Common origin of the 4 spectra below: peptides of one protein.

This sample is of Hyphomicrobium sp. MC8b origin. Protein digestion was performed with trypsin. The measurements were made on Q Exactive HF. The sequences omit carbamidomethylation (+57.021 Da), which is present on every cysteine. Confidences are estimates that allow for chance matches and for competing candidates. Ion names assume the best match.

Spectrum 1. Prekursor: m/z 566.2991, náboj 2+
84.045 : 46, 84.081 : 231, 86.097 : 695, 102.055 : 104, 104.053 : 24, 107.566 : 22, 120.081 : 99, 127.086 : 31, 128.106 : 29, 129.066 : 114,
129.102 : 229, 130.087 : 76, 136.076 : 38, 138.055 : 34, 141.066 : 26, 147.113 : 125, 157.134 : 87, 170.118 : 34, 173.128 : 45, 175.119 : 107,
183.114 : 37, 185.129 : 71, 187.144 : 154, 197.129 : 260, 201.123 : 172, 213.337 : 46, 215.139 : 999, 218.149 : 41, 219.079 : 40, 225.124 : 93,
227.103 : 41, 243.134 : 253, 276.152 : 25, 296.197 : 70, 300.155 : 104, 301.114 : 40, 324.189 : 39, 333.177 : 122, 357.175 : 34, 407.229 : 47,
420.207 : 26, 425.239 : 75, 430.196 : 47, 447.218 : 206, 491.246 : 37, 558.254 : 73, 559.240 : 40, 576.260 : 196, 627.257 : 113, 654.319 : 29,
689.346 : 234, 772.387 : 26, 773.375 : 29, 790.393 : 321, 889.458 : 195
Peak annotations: 147.11 (y1+ +K), 276.15 (y2+ +E), 333.18 (y3+ +G), 447.22 (y4+ +N), 576.26 (y5+ +E), 689.35 (y6+ +L), 790.39 (y7+ +T), 889.46 (y8+ +V), 243.13 (b2+ +EI), 129.10 (y1-H2O+), 130.09 (y1-NH3+), 430.20 (y4-NH3+), 558.25 (y5-H2O+), 559.24 (y5-NH3+), 772.39 (y7-H2O+), 773.38 (y7-NH3+), 225.12 (b2-H2O+), 324.19 (b3-H2O+), 425.24 (b4-H2O+), 102.06 (a1+), 215.14 (a2+), 173.13 (VT-CO internal), 183.11 (VT-H2O internal), 201.12 (VT internal), 301.11 (ENG internal), 357.18 (LEN internal), 84.05 (immonium E-H2O), 84.08 (immonium K-NH3), 86.10 (immonium L/I)
Likeliest peptide: EIVTLENGEK (prob. 99%)

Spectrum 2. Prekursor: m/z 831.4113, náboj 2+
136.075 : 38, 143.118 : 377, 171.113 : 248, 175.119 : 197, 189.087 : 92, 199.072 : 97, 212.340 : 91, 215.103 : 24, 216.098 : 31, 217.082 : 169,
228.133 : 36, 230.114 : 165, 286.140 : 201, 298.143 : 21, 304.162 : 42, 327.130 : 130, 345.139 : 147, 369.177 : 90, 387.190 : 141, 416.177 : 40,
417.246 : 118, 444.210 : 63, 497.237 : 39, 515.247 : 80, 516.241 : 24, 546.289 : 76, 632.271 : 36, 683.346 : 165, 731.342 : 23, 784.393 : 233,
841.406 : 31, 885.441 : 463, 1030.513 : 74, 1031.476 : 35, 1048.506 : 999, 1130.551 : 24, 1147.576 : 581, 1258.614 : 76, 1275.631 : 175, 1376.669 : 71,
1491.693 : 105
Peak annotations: 175.12 (y1+ +R), 304.16 (y2+ +E), 417.25 (y3+ +I), 546.29 (y4+ +E), 683.35 (y5+ +H), 784.39 (y6+ +T), 885.44 (y7+ +T), 1048.51 (y8+ +Y), 1147.58 (y9+ +V), 1275.63 (y10+ +Q), 1376.67 (y11+ +T), 1491.69 (y12+ +D), 171.11 (b2+ +AV), 286.14 (b3+ +D), 387.19 (b4+ +T), 515.25 (b5+ +Q), 1031.48 (y8-NH3+), 516.24 (y8-NH3++), 1130.55 (y9-NH3+), 1258.61 (y10-NH3+), 369.18 (b4-H2O+), 497.24 (b5-H2O+), 143.12 (a2+), 189.09 (DT-CO internal), 199.07 (DT-H2O internal), 215.10 (VD internal), 217.08 (DT internal), 228.13 (QV internal), 230.11 (TQ internal), 327.13 (DTQ-H2O internal), 345.14 (DTQ internal), 444.21 (VDTQ internal), 136.08 (immonium Y)
Likeliest peptide: AVDTQVYTTHEIER (prob. 99%)

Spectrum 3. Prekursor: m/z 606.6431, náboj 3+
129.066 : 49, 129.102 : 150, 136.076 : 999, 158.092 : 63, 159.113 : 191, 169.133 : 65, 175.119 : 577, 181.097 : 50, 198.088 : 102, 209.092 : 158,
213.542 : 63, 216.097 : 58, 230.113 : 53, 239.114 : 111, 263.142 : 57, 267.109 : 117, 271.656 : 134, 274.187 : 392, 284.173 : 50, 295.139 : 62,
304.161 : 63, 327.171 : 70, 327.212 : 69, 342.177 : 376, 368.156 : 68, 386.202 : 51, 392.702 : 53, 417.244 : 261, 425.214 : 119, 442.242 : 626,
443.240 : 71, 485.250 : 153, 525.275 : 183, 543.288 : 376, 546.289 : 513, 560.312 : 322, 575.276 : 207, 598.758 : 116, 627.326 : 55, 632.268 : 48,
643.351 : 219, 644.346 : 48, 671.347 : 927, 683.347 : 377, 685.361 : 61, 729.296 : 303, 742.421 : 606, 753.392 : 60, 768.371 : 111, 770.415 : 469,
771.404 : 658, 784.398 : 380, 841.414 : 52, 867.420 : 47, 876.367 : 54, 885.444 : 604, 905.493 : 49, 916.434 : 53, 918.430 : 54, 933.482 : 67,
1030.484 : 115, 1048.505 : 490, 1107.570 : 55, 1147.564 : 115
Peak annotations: 175.12 (y1+ +R), 304.16 (y2+ +E), 417.24 (y3+ +I), 546.29 (y4+ +E), 683.35 (y5+ +H), 342.18 (y5++), 784.40 (y6+ +T), 392.70 (y6++), 885.44 (y7+ +T), 1048.51 (y8+ +Y), 1147.56 (y9+ +V), 327.21 (b3+ +RAV), 442.24 (b4+ +D), 543.29 (b5+ +T), 671.35 (b6+ +Q), 770.42 (b7+ +V), 933.48 (b8+ +Y), 158.09 (y1-NH3+), 867.42 (y7-H2O+), 1030.48 (y8-H2O+), 425.21 (b4-NH3+), 525.28 (b5-H2O+), 263.14 (b5-H2O++), 327.17 (b6-H2O++), 753.39 (b7-NH3+), 643.35 (a6+), 742.42 (a7+), 230.11 (TQ internal), 239.11 (TH internal), 267.11 (HE internal), 368.16 (THE internal), 136.08 (immonium Y)
Likeliest peptide: RAVDTQVYTTHEIER (prob. 99%)

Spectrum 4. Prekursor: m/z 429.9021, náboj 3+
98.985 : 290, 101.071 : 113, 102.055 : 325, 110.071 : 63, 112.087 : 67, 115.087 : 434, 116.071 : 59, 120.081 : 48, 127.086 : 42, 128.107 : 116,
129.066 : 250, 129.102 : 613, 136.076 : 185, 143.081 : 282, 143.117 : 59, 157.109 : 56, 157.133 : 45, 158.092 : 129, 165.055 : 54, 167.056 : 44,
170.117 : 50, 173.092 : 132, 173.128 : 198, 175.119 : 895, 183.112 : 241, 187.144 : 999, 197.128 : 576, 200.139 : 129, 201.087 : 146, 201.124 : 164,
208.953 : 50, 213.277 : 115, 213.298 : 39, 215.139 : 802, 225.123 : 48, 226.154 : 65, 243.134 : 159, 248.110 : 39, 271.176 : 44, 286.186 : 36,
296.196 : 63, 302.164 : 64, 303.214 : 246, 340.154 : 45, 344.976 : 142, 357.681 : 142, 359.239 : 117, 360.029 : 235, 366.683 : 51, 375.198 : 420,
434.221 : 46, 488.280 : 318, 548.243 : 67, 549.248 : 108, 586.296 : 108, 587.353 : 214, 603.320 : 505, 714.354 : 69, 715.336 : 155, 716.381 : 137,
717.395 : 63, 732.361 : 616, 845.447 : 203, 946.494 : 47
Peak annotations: 175.12 (y1+ +R), 303.21 (y2+ +K), 603.32 (y5+ +NGE), 302.16 (y5++), 732.36 (y6+ +E), 366.68 (y6++), 845.45 (y7+ +L), 946.49 (y8+ +T), 243.13 (b2+ +EI), 157.11 (y1-H2O+), 158.09 (y1-NH3+), 286.19 (y2-NH3+), 586.30 (y5-NH3+), 714.35 (y6-H2O+), 715.34 (y6-NH3+), 357.68 (y6-H2O++), 225.12 (b2-H2O+), 102.06 (a1+), 215.14 (a2+), 112.09 (immonium R-NH3)
Likeliest peptide: EIVTLENGEKR (prob. 99%)

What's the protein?
3-isopropylmalate dehydrogenase (leuB, N0B7P7, Hyphomicrobium denitrificans).

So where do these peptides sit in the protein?
EIVTLENGEK (149-158), EIVTLENGEKR (149-159), RAVDTQVYTTHEIER (159-173), AVDTQVYTTHEIER (160-173).

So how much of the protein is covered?
Of the 371 residues in the protein, the peptides cover 25, or 7%.